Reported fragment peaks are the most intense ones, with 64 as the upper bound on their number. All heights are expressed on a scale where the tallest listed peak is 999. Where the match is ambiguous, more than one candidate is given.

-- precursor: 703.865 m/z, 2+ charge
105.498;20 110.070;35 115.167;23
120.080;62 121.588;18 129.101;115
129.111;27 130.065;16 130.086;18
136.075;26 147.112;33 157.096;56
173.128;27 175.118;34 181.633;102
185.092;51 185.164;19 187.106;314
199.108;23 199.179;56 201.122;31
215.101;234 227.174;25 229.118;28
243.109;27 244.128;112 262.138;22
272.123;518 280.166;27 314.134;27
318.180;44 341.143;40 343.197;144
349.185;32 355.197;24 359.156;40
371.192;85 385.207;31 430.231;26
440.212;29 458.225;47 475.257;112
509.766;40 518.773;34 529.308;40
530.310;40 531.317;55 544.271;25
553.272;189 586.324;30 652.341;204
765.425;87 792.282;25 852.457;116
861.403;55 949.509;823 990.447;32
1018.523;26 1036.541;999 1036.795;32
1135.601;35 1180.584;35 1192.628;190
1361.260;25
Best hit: DVGVSPSIVGSFSR
ID confidence: 99%
Molecular formula: C61H99N17O21
Theoretical neutral mass: 1405.7201 Da
Bond coverage: 9 of 13
Assigned peaks:
105.498;20(unassigned) 110.070;35(unassigned) 115.167;23(unassigned)
120.080;62(imm. F) 121.588;18(unassigned) 129.101;115(internal VG-CO)
129.111;27(unassigned) 130.065;16(unassigned) 130.086;18(unassigned)
136.075;26(unassigned) 147.112;33(unassigned) 157.096;56(internal VG)
173.128;27(internal SI-CO) 175.118;34(y1) 181.633;102(unassigned)
185.092;51(internal SP) 185.164;19(unassigned) 187.106;314(a2)
199.108;23(unassigned) 199.179;56(unassigned) 201.122;31(internal SI)
215.101;234(b2) 227.174;25(unassigned) 229.118;28(unassigned)
243.109;27(unassigned) 244.128;112(a3) 262.138;22(unassigned)
272.123;518(b3) 280.166;27(unassigned) 314.134;27(unassigned)
318.180;44(unassigned) 341.143;40(unassigned) 343.197;144(a4)
349.185;32(unassigned) 355.197;24(unassigned) 359.156;40(unassigned)
371.192;85(b4) 385.207;31(internal SPSI) 430.231;26(a5)
440.212;29(b5-H2O) 458.225;47(b5) 475.257;112(y9^2)
509.766;40(y10-H2O^2) 518.773;34(y10^2) 529.308;40(unassigned)
530.310;40(unassigned) 531.317;55(unassigned) 544.271;25(unassigned)
553.272;189(y5) 586.324;30(unassigned) 652.341;204(y6)
765.425;87(y7) 792.282;25(unassigned) 852.457;116(y8)
861.403;55(unassigned) 949.509;823(y9) 990.447;32(unassigned)
1018.523;26(y10-H2O) 1036.541;999(y10) 1036.795;32(unassigned)
1135.601;35(y11) 1180.584;35(unassigned) 1192.628;190(y12)
1361.260;25(unassigned)

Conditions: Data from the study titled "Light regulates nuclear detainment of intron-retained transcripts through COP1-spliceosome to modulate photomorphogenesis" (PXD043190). Material from Arabidopsis thaliana was analysed. Recorded for this sample: genotype: DCS3 overexpression (HA tag); treatment: immunoprecipitation bait DCS3 (HA tag). Protease: trypsin. Fragmentation was carried out by HCD, with Orbitrap Fusion as the instrument.